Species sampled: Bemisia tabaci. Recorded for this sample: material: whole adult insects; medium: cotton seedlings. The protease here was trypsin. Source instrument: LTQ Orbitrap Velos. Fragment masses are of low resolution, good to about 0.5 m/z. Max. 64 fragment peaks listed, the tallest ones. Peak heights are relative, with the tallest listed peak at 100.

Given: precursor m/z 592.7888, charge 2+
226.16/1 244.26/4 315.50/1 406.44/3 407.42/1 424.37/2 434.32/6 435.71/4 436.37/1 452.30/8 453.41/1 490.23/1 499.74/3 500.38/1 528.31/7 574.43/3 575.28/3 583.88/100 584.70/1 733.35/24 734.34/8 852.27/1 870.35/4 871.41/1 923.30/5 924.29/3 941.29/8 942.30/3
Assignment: EGGAHPASYAPK, probability 98%
Elemental formula: C52H77N15O17 | Calculated mass: 1183.5622 Da | Mass error: +0.7 ppm | Share of listed intensity explained: 79% | Protein: Cuticular protein (BEMITA_LOCUS4207, A0A9P0F1Y2) | Neutral mass: 1183.563 Da
Assignments:
- 424.37: a5+
- 434.32: b5-H2O+
- 452.30: b5+
- 453.41: b5+ M+1
- 499.74: y10++
- 528.31: y11++
- 583.88: precursor-H2O++
- 733.35: y7+
- 734.34: y7+ M+1
- 941.29: b10+ or y9+